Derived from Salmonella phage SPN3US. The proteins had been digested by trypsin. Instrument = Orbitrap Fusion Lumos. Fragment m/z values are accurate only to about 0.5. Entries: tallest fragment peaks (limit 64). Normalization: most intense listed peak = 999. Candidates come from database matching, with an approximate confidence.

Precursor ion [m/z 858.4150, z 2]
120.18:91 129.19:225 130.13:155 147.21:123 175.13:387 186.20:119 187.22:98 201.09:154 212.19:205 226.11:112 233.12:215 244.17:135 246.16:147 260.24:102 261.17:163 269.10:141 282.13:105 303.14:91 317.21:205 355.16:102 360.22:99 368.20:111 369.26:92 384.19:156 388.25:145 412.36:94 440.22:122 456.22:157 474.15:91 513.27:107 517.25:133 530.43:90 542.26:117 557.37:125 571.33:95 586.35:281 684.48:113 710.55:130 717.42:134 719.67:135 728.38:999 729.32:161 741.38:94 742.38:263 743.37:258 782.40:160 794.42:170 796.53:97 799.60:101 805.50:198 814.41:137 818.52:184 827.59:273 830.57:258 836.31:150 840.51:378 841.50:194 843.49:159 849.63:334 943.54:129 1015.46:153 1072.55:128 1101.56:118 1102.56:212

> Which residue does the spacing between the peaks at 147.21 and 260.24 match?
The residue matching the gap of 113.03 is leucine or isoleucine (L/I), residue mass 113.08.

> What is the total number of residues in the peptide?
16 residues.

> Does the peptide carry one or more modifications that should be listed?
None.

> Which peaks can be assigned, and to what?
120.18 Imm-F; 129.19 y1-H2O; 147.21 y1; 233.12 a2; 260.24 y2; 261.17 b2; 317.21 y3; 388.25 y4; 517.25 y5; 728.38 y7; 729.32 y7 iso1; 849.63 precursor-H2O 2+; 943.54 y9; 1072.55 y10

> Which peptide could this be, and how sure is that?
IFPNGDESQPNEAGLK, almost certain

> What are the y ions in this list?
y1, y2, y3, y4, y5, y7, y9 and y10.

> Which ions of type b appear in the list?
b2.

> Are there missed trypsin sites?
Missed sites: 0.